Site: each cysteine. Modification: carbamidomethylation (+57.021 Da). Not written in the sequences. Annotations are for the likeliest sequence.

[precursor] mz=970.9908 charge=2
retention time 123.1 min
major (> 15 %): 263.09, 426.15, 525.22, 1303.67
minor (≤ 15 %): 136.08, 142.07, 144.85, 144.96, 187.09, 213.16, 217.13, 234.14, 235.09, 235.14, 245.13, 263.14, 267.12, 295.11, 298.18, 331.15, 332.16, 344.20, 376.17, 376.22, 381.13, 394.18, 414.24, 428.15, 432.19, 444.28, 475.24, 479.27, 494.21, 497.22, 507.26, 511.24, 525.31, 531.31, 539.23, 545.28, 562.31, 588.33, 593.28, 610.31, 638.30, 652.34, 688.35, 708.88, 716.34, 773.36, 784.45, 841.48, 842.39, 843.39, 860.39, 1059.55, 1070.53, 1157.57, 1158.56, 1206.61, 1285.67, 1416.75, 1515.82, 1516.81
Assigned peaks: y2+ at 234.14, y4+ at 444.28, y5+ at 531.31, y6+ at 588.33, y8+ at 784.45, y9+ at 841.48, y11+ at 1059.55, y12+ at 1206.61, y13+ at 1303.67, y13++ at 652.34, y14+ at 1416.75, y14++ at 708.88, y15+ at 1515.82, b2+ at 263.09, b3+ at 426.15, b4+ at 525.22, b5+ at 638.30, a2+ at 235.09, a4+ at 497.22, a5+ at 610.31, int VI at 213.16, int PF-CO at 217.13, int YV-CO at 235.14, int PF at 245.13, int YV at 263.14, int MY-CO at 267.12, int MY at 295.11, int SPL at 298.18, int PFS at 332.16, int YVI at 376.22, int MYV at 394.18, int MYVI at 507.26, imm(Y) at 136.08
Proposed peptide: MMYVIPFSMGPVGSPLSK (99%)
Error: +3.1 ppm | Matched intensity: 84% | Order not shown by the fragments: S8-M9, P11-V12, P15-L16, S17-K18

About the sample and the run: For digestion, trypsin was used. Fragmentation was carried out by HCD, with Q Exactive HF as the instrument.